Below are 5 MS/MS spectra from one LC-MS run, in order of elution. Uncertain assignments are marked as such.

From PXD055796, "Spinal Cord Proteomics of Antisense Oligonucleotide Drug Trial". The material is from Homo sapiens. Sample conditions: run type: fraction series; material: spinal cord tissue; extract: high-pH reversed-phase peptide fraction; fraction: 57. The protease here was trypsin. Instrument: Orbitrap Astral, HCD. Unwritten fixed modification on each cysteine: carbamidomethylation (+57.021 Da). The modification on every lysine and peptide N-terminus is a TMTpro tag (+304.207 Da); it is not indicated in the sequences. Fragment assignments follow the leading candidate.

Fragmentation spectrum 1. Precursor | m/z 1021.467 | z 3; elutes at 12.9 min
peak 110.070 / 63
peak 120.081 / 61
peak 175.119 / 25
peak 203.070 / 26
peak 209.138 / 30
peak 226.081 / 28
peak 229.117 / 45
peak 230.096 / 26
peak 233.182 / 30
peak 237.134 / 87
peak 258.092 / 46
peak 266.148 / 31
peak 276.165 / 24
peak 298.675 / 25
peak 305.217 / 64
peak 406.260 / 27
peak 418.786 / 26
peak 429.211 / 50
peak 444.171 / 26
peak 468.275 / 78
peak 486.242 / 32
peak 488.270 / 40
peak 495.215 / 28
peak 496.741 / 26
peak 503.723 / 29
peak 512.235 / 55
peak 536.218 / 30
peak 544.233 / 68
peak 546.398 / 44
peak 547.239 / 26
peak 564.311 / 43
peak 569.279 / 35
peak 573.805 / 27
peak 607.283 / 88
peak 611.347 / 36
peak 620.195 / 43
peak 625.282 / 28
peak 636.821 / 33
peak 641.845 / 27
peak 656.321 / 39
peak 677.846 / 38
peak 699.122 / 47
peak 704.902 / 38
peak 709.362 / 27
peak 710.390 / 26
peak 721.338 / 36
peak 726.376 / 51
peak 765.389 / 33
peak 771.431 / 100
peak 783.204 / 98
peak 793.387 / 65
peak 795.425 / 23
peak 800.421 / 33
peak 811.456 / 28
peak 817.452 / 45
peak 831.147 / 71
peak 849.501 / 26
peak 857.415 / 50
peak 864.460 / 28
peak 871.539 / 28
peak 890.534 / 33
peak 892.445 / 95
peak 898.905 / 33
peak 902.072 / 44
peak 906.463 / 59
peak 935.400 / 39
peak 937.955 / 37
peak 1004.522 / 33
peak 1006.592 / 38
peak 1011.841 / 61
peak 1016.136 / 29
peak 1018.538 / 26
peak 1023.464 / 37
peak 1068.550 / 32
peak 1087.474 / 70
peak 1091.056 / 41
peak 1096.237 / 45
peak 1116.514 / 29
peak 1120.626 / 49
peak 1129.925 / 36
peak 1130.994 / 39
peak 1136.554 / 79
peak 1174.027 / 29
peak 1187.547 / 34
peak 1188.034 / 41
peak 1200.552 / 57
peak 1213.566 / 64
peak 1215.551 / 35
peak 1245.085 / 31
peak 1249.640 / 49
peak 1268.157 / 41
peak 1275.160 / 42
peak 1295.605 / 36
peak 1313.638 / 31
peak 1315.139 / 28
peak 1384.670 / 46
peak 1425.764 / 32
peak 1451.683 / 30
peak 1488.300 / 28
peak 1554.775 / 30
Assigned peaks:
- 611.347: y2
- 726.376: y3
- 429.211: y4^2
- 1116.514: y6
- 1213.566: y7
- 607.283: y7^2
- 468.275: b1
- 710.390: b3
- 857.415: b4
- 1087.474: b6
- 1200.552: b7
- 1313.638: b8
- 1384.670: b9
- 709.362: y3-NH3
- 564.311: b2-H2O
- 1023.464: b6-CH4SO
- 1136.554: b7-CH4SO
- 1249.640: b8-CH4SO
- 1295.605: b8-H2O
- 120.081: imm(F)
Possible peptides:
1. YNQM[Oxidation]DDLLADFDSPCVMDCK picked at isotope +1 (99%)

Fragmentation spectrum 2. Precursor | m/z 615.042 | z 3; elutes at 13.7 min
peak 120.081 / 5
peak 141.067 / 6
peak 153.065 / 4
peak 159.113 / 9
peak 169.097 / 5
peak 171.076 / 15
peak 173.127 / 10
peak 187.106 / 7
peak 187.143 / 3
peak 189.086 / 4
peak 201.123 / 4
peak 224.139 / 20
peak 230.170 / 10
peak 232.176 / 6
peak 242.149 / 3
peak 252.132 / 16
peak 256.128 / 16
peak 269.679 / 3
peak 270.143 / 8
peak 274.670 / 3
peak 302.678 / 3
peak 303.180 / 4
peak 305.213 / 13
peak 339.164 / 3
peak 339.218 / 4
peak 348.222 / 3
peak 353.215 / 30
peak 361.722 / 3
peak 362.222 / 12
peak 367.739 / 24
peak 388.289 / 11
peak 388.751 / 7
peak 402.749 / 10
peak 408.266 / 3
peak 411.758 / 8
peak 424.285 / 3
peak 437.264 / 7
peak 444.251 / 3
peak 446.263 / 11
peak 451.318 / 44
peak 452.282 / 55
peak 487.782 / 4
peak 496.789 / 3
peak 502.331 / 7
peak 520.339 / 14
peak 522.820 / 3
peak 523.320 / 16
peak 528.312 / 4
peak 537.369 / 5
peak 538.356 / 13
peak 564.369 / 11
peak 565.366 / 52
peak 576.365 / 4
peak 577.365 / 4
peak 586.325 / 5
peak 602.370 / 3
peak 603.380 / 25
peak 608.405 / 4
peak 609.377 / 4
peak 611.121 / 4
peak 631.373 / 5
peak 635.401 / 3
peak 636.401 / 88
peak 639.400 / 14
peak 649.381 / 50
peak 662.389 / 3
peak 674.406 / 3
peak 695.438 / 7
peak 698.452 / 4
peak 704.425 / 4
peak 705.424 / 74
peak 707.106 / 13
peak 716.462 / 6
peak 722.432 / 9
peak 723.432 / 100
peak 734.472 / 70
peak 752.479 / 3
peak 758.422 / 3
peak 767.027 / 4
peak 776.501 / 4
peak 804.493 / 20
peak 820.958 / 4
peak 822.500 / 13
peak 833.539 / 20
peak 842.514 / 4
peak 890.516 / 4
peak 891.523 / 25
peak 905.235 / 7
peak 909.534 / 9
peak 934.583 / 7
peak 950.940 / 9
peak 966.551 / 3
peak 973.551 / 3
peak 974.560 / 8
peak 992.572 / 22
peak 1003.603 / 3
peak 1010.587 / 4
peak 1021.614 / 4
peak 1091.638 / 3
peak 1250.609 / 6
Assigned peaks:
- 451.318: y1
- 520.339: y2
- 734.472: y4
- 367.739: y4^2
- 833.539: y5
- 934.583: y6
- 1021.614: y7
- 452.282: b1
- 565.366: b2
- 636.401: b3
- 723.432: b4
- 822.500: b5
- 909.534: b6
- 1010.587: b7
- 502.331: y2-H2O
- 603.380: y3-H2O
- 716.462: y4-H2O
- 408.266: y5-H2O^2
- 1003.603: y7-H2O
- 631.373: y10-NH3^2
- 705.424: b4-H2O
- 804.493: b5-H2O
- 891.523: b6-H2O
- 992.572: b7-H2O
- 1091.638: b8-H2O
- 424.285: a1
- 537.369: a2
- 608.405: a3
- 695.438: a4
- 153.065: internal TS[Dehydrated]-H2O
- 159.113: internal SV-CO
- 169.097: internal SV-H2O
- 171.076: internal TS[Dehydrated]
- 173.127: internal TV-CO
- 187.106: internal SV
- 189.086: internal ST
- 201.123: internal TV
- 120.081: imm(F)
- 305.213: whole tag
Possible peptides:
1. FLASVSTVLTS[Dehydrated]K (45%)
2. FLASVSTVLT[Dehydrated]SK (25%)

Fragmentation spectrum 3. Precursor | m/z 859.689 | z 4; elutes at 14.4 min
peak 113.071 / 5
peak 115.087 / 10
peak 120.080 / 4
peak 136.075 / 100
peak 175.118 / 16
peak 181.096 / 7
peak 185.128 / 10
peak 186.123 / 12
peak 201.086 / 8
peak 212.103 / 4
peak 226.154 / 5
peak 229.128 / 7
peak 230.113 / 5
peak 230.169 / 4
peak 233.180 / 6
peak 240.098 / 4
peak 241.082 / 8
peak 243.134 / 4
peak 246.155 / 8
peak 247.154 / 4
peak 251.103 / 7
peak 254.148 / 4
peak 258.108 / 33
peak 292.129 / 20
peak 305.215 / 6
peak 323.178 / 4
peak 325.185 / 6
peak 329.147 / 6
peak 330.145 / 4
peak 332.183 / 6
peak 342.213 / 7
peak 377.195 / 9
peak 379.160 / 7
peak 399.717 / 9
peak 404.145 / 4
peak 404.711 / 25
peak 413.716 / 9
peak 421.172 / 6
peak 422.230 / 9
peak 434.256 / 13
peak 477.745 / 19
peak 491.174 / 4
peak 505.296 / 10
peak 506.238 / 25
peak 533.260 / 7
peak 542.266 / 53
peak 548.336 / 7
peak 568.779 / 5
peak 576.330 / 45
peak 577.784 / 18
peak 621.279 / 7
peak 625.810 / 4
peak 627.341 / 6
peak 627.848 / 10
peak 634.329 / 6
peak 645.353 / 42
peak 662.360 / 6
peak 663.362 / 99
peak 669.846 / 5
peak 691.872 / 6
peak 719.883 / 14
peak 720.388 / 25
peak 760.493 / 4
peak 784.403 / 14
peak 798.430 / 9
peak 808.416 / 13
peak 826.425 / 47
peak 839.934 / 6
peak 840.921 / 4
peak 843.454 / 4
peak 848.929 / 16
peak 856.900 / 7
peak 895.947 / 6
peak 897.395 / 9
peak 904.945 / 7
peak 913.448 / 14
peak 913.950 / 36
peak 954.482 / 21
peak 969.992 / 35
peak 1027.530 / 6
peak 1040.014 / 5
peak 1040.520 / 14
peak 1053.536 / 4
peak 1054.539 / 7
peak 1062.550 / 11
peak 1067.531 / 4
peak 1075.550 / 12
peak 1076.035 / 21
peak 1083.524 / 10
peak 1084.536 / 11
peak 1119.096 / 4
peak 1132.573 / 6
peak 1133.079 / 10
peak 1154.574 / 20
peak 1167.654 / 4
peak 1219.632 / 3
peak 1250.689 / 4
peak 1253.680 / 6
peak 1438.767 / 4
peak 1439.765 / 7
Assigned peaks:
- 175.118: y1
- 246.155: y2
- 377.195: y3
- 506.238: y4
- 1253.680: y8
- 627.341: y8^2
- 1438.767: y10
- 719.883: y10^2
- 784.403: y11^2
- 848.929: y12^2
- 913.448: y13^2
- 969.992: y14^2
- 434.256: b1
- 505.296: b2
- 576.330: b3
- 663.362: b4
- 826.425: b5
- 954.482: b6
- 1083.524: b7
- 1154.574: b8
- 229.128: y2-NH3
- 645.353: b4-H2O
- 808.416: b5-H2O
- 548.336: a3
- 798.430: a5
- 185.128: internal AL
- 201.086: internal EA
- 212.103: internal AAS-H2O
- 230.113: internal AAS
- 240.098: internal QE-H2O
- 243.134: internal LE
- 251.103: internal SY
- 258.108: internal QE
- 292.129: internal YQ
- 329.147: internal QEA
- 379.160: internal SYQ
- 421.172: internal YQE
- 136.075: imm(Y)
- 305.215: whole tag
- 627.848: y8^2 isotope
- 720.388: y10^2 isotope
- 913.950: y13^2 isotope
- 1084.536: b7 isotope
- 1439.765: y10 isotope
Possible peptides:
1. EAASYQEALARLEEEGQSLKDEMAR picked at isotope +3 (90%)

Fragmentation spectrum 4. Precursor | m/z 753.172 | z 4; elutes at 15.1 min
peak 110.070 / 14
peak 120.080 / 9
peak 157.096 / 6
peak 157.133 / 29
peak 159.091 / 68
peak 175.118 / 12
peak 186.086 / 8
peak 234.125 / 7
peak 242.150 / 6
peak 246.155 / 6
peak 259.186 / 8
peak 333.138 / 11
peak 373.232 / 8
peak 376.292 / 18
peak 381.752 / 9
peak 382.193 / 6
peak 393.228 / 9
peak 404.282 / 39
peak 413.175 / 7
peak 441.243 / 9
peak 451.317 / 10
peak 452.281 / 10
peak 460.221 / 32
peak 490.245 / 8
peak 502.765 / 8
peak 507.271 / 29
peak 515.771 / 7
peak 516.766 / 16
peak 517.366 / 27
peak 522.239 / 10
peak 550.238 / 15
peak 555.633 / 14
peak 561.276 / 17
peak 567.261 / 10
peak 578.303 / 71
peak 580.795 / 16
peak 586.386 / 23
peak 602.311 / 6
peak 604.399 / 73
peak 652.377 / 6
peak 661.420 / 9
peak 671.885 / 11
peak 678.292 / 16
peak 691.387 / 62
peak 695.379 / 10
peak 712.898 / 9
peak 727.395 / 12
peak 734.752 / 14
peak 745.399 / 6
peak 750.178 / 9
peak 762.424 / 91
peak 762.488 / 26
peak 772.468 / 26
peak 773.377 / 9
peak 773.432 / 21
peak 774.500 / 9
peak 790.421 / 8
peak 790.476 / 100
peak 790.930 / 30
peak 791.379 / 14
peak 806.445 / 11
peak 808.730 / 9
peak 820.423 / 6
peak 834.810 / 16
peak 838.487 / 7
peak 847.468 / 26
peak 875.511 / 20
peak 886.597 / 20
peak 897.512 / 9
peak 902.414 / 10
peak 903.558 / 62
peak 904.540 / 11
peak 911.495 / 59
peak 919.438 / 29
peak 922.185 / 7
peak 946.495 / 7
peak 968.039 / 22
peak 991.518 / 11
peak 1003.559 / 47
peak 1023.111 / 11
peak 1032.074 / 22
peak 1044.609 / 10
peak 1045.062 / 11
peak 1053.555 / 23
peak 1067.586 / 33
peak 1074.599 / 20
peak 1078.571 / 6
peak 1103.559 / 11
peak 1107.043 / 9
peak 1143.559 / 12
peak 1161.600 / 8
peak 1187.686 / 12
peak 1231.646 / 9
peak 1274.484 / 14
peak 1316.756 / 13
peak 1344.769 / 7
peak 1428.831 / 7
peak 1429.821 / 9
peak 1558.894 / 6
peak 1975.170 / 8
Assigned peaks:
- 175.118: y1
- 246.155: y2
- 393.228: y3
- 507.271: y4
- 578.303: y5
- 691.387: y6
- 762.424: y7
- 875.511: y8
- 1003.559: y10
- 1074.599: y11
- 1187.686: y12
- 1428.831: y14
- 1053.555: y20^2
- 404.282: b1
- 517.366: b2
- 604.399: b3
- 790.476: b4
- 903.558: b5
- 790.930: b11^2
- 847.468: b12^2
- 911.495: b13^2
- 968.039: b14^2
- 1032.074: b16^2
- 1067.586: b17^2
- 490.245: y4-NH3
- 561.276: y5-NH3
- 745.399: y7-NH3
- 586.386: b3-H2O
- 772.468: b4-H2O
- 376.292: a1
- 186.086: internal AN
- 242.150: internal QL
- 413.175: internal PSNN
- 550.238: internal PSNNH
- 678.292: internal PSNNHQ
- 110.070: imm(H)
- 120.080: imm(F)
- 159.091: imm(W)
Possible peptides:
1. VLSWIPSNNHQLQLAGALAIANFAR picked at isotope +1 (99%)

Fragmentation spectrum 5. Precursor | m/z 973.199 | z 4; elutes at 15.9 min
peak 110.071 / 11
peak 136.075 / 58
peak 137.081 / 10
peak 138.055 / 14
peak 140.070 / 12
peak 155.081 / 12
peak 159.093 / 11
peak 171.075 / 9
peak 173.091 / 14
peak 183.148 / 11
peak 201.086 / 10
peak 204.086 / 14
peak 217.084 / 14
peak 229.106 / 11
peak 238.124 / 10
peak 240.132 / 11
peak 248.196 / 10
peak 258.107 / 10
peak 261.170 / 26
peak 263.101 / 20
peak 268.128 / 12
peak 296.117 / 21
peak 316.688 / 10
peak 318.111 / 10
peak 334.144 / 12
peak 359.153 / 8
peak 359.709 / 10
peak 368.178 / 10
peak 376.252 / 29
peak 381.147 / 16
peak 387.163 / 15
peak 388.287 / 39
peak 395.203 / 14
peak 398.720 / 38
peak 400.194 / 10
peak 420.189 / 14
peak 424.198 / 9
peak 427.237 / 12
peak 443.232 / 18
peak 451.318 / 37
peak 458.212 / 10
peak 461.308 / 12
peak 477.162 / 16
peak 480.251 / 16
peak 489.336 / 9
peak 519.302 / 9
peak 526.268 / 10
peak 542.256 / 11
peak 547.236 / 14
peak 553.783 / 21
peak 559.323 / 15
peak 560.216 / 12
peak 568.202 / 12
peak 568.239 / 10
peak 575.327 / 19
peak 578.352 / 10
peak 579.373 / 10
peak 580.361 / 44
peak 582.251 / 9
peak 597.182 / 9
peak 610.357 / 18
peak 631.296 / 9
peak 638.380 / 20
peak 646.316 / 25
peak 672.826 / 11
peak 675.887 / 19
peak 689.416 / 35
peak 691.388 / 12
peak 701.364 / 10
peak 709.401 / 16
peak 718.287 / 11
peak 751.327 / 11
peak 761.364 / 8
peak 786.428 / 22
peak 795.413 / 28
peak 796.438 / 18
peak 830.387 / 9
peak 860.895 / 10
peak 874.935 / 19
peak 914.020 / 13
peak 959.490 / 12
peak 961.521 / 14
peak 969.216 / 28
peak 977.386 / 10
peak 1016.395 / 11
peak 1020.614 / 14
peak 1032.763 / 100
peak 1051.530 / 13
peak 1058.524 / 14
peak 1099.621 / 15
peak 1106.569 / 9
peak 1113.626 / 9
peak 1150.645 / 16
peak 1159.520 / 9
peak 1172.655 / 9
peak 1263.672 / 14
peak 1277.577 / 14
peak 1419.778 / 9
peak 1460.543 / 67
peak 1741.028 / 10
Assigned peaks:
- 451.318: y1
- 580.361: y2
- 709.401: y3
- 796.438: y4
- 398.720: y4^2
- 1058.524: y6
- 860.895: y11^2
- 376.252: b1
- 691.388: y3-H2O
- 136.075: imm(Y)
- 159.093: imm(W)
Possible peptides:
1. AQQYYFDAAEAEAWMSEQELYMMSEEK picked at isotope +3 (90%)